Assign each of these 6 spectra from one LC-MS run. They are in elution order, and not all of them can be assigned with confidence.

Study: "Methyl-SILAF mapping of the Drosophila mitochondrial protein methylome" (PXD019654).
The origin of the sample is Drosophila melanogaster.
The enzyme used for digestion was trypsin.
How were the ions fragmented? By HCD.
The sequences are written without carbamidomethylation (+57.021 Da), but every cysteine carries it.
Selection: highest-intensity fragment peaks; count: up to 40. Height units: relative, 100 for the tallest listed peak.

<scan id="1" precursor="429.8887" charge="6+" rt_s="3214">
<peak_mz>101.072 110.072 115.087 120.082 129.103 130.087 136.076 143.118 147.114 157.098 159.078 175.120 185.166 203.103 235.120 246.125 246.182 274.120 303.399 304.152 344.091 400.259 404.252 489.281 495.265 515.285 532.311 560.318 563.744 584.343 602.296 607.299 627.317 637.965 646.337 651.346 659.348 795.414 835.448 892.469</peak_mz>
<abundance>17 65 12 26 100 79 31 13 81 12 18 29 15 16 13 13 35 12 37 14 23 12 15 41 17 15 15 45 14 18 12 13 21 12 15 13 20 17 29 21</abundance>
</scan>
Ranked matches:
* QTTHRPFCDGTHKQPHIQSAVK selected as M+1: 60%
* other: 40%
Measured neutral mass: 2573.289 Da (M+1 peak)
Fragment matches: 147.11 (y1), 246.18 (y2), 404.25 (y4), 532.31 (y5), 129.10 (y1-H2O), 130.09 (y1-NH3), 515.29 (y5-NH3), 607.30 (b5-NH3), 304.15 (b5-NH3 2+), 563.74 (b9-NH3 2+), 101.07 (a1), 495.27 (internal-THKQ), 110.07 (Imm-H), 120.08 (Imm-F)

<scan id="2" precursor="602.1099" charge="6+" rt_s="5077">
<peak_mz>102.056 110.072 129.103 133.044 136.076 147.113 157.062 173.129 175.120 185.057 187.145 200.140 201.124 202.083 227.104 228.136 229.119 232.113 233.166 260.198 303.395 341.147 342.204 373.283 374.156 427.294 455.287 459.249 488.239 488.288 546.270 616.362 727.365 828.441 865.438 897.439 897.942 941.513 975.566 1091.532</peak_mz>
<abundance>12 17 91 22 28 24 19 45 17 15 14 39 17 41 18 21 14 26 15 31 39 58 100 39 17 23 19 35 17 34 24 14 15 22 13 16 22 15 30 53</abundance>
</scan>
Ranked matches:
* SNNLECVTVCHMHTEGPGEYAKPEYKDHFR selected as M+2: 55%
* other: 45%
Measured neutral mass: 3606.616 Da (M+2 peak)
Fragment matches: 175.12 (y1), 459.25 (y3), 865.44 (y6), 1091.53 (y8), 546.27 (y8 2+), 727.37 (y11 2+), 897.44 (y15 2+), 202.08 (b2), 185.06 (b2-NH3), 341.15 (internal-EGPG), 102.06 (Imm-E), 110.07 (Imm-H), 133.04 (Imm-C(cam)), 136.08 (Imm-Y), 897.94 (y15 2+ isotope)

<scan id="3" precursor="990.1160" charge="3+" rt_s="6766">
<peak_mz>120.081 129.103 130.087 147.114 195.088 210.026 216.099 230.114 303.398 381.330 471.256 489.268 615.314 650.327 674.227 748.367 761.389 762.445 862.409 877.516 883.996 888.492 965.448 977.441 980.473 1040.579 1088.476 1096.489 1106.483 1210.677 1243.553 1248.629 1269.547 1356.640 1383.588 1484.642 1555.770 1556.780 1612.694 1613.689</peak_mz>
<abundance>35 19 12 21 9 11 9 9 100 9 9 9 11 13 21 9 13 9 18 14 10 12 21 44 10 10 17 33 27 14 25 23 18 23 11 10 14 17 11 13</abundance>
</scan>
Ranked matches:
* GHLDNISNNMFIGATNYEN(+0.98)NEMNNIK: 90%
* GHLDNISNNMFIGATNYENN(+0.98)EMNNIK: 5%
Explained intensity: 58%
Measured neutral mass: 2967.326 Da
Fragment matches for the leading candidate: 147.11 (y1), 748.37 (y6), 862.41 (y7), 977.44 (y8), 1106.48 (y9), 1269.55 (y10), 1383.59 (y11), 1484.64 (y12), 1612.69 (y14), 195.09 (b2), 650.33 (b6), 965.45 (b9), 1096.49 (b10), 1243.55 (b11), 1356.64 (b12), 129.10 (y1-H2O), 130.09 (y1-NH3), 471.26 (y4-NH3), 1088.48 (y9-H2O), 216.10 (internal-TN), 230.11 (internal-GAT), 120.08 (Imm-F), 1613.69 (y14 isotope)

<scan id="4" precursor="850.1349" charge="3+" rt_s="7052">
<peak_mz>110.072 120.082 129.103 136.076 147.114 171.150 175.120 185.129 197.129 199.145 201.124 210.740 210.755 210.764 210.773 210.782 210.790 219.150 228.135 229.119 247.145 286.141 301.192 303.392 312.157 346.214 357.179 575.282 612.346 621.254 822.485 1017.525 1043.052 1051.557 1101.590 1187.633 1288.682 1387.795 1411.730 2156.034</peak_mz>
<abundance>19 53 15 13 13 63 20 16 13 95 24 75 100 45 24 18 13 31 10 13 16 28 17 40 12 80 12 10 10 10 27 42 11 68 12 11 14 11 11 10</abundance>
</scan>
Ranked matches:
* VVFVPVDVTSEKDVSAALQTAKDK selected as M+2: 60%
* other: 40%
Measured neutral mass: 2547.383 Da (M+2 peak)
Fragment matches: 147.11 (y1), 1051.56 (y20 2+), 199.15 (b2), 346.21 (b3), 129.10 (y1-H2O), 1043.05 (y20-NH3 2+), 171.15 (a2), 312.16 (internal-PVD), 120.08 (Imm-F)

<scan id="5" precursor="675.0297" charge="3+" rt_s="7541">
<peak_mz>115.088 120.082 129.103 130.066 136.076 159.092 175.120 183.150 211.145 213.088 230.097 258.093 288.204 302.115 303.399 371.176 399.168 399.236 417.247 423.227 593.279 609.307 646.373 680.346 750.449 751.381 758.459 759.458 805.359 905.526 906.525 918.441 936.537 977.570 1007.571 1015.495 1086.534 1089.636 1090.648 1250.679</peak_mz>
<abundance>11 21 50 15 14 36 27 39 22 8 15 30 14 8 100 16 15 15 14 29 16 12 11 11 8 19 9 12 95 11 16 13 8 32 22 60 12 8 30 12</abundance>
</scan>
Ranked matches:
* KKPPLDWAAPLPDWMEK selected as M+1: 90%
Explained intensity: 41%
Measured neutral mass: 2022.067 Da (M+1 peak)
Fragment matches: 593.28 (y4), 805.36 (y6), 918.44 (y7), 1015.50 (y8), 1086.53 (y9), 129.10 (b2 2+), 936.54 (b8), 1007.57 (b9), 399.17 (internal-PDW), 423.23 (internal-PPLD), 609.31 (internal-PPLDW), 680.35 (internal-PPLDWA), 159.09 (Imm-W)

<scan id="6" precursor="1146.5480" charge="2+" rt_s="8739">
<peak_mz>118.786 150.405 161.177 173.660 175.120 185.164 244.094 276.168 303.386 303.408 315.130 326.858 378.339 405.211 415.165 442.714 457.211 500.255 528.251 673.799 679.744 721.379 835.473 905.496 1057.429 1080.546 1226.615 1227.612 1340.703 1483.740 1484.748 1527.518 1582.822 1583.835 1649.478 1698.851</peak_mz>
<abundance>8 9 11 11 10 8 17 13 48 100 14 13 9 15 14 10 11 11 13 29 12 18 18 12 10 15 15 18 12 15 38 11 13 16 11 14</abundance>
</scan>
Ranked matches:
* AGGEFMDVGSLFEDFGLIETR selected as M+2: 90%
Explained intensity: 30%
Measured neutral mass: 2291.081 Da (M+2 peak)
Fragment matches: 175.12 (y1), 276.17 (y2), 405.21 (y3), 835.47 (y7), 1226.62 (y10), 1483.74 (y13), 1582.82 (y14), 315.13 (b4), 1227.61 (y10 isotope), 1484.75 (y13 isotope), 1583.84 (y14 isotope)